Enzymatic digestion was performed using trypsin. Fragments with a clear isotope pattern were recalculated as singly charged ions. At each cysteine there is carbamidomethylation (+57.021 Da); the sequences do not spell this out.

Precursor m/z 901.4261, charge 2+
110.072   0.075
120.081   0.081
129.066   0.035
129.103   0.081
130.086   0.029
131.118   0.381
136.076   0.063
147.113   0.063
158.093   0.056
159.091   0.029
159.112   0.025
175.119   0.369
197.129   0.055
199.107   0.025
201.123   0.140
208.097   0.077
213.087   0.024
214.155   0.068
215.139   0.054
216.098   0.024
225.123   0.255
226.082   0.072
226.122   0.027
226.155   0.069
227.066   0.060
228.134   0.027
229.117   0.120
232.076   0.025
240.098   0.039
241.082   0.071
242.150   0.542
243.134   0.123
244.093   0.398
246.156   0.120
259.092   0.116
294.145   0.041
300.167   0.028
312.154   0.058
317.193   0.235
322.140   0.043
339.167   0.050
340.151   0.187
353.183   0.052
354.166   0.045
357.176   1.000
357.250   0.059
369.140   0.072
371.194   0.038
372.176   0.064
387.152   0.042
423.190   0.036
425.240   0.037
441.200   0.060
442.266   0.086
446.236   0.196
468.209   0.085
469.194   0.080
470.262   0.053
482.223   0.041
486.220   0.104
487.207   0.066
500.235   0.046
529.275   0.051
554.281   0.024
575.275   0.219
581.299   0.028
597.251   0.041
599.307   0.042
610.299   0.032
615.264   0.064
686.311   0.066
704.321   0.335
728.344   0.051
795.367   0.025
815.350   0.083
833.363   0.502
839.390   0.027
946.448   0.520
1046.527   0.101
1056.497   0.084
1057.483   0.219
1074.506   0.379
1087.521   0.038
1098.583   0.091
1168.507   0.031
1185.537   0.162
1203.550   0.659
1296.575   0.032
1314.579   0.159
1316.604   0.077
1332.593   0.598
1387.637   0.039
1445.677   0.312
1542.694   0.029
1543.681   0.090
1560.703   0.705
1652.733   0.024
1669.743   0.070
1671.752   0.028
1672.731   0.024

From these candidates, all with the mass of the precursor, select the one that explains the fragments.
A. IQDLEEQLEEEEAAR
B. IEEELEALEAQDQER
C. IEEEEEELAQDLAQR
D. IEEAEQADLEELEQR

A fits best. b and y ions with a match: 18 for A, 4 for B, 3 for C and 3 for D.

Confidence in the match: confident
Ion assignments: 175.119 [y1+] | 246.156 [y2+] | 317.193 [y3+] | 446.236 [y4+] | 575.275 [y5+] | 704.321 [y6+] | 833.363 [y7+] | 946.448 [y8+] | 1074.506 [y9+] | 1203.550 [y10+] | 1332.593 [y11+] | 1445.677 [y12+] | 1560.703 [y13+] | 242.150 [b2+] | 357.176 [b3+] | 470.262 [b4+] | 599.307 [b5+] | 728.344 [b6+] | 158.093 [y1-NH3+] | 300.167 [y3-NH3+] | 686.311 [y6-H2O+] | 815.350 [y7-H2O+] | 1056.497 [y9-H2O+] | 1057.483 [y9-NH3+] | 1185.537 [y10-H2O+] | 1314.579 [y11-H2O+] | 1542.694 [y13-H2O+] | 1543.681 [y13-NH3+] | 225.123 [b2-NH3+] | 339.167 [b3-H2O+] | 340.151 [b3-NH3+] | 581.299 [b5-H2O+] | 214.155 [a2+] | 442.266 [a4+] | 201.123 [internal DL-CO] | 215.139 [internal LE-CO] | 216.098 [internal QD-CO] | 229.117 [internal DL] | 241.082 [internal EE-H2O] | 243.134 [internal LE] | 244.093 [internal QD] | 259.092 [internal EE] | 353.183 [internal EQL-H2O] | 354.166 [internal LEE-H2O] | 369.140 [internal EEQ-H2O] | 371.194 [internal EQL] | 372.176 [internal LEE] | 387.152 [internal EEQ] | 486.220 [internal QDLE] | 487.207 [internal DLEE] | 500.235 [internal LEEQ]